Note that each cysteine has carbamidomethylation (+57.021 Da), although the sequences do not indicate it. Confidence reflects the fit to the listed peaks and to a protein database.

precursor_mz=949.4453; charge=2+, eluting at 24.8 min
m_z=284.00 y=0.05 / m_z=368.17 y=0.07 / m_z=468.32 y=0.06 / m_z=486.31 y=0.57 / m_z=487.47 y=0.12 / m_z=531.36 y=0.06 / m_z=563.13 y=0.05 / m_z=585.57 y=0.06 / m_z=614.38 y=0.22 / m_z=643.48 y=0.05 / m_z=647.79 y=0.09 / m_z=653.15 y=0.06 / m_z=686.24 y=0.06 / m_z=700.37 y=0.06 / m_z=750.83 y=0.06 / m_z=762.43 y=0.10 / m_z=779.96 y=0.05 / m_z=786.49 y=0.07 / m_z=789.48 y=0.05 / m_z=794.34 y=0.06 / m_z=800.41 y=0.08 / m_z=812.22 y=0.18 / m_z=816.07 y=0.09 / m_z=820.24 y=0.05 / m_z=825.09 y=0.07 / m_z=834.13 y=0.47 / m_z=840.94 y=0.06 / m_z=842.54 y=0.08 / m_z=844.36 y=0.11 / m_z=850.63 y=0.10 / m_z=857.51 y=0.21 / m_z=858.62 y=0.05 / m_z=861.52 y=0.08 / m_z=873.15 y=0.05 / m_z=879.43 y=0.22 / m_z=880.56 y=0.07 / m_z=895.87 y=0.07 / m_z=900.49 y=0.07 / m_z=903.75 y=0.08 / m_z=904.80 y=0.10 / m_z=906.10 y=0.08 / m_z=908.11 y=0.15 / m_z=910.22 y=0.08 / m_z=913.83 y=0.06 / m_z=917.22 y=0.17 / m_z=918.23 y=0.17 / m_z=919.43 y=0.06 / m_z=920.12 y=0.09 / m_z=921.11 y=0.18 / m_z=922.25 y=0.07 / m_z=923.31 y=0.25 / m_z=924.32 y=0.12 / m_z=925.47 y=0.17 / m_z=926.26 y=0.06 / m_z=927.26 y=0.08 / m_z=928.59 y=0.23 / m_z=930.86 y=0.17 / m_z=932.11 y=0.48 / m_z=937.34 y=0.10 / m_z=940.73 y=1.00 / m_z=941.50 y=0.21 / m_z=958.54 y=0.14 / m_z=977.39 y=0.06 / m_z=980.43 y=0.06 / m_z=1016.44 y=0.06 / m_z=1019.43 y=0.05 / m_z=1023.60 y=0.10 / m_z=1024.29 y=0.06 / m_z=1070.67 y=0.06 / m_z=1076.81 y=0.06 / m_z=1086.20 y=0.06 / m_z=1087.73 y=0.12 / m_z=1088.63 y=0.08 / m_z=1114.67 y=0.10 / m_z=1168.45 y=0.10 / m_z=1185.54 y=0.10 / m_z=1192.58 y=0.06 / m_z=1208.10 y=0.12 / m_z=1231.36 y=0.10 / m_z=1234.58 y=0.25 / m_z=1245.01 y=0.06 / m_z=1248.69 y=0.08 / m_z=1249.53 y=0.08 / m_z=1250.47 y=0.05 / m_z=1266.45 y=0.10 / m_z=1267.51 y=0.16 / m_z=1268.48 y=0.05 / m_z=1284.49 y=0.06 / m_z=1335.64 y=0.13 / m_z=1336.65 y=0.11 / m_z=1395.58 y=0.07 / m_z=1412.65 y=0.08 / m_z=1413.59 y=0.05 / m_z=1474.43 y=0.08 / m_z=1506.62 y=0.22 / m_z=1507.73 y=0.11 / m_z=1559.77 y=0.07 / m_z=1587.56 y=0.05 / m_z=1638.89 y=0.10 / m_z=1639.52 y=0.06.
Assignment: CACGNTFETGSVKPELK (prob. 99%)
Mods: only the fixed ones
Formula: C79H128N22O28S2
Calculated mass: 1896.8710 Da
Precursor mass error: +2.7 ppm
Matched intensity: 46%
Bonds covered: 12 of 16
Source protein: Large ribosomal subunit protein bL31 (rpmE, A0A0U3ECH4)
Taxon: Eubacterium limosum
Neutral mass: 1896.876 Da
Peak identities:
940.73,precursor-H2O++
486.31,y4
834.13,y15++
923.31,b8-NH3
1234.58,y11
614.38,y5
1506.62,y14
857.51,y8
1267.51,b12-NH3
958.54,y9
1335.64,y12
487.47,y4 isotope
924.32,b8-NH3 isotope
1087.73,y10
1507.73,y14 isotope
1336.65,y12 isotope
1638.89,b15
1168.45,b11-NH3
1185.54,b11
1266.45,b12-H2O
1412.65,b13
1088.63,y10 isotope
800.41,y7
1395.58,b13-NH3
1284.49,b12
468.32,y4-H2O
794.34,b7-NH3
1024.29,b9-NH3
1070.67,y10-NH3
1413.59,b13 isotope
858.62,y8 isotope
563.13,b5
1268.48,b12-NH3 isotope

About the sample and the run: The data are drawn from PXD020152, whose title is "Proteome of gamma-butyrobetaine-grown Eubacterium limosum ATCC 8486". Sample origin: Eubacterium limosum. Experimental condition: strain: ATCC 8486; genome: CP019962.1; material: cells; treatment: gamma-butyrobetaine as growth substrate; dose: 50 mM; medium: defined anaerobic low salt medium. The digest was prepared with trypsin. The mass spectrometer used for acquisition was Orbitrap Fusion. MS2 resolution: low (0.5 m/z tolerance).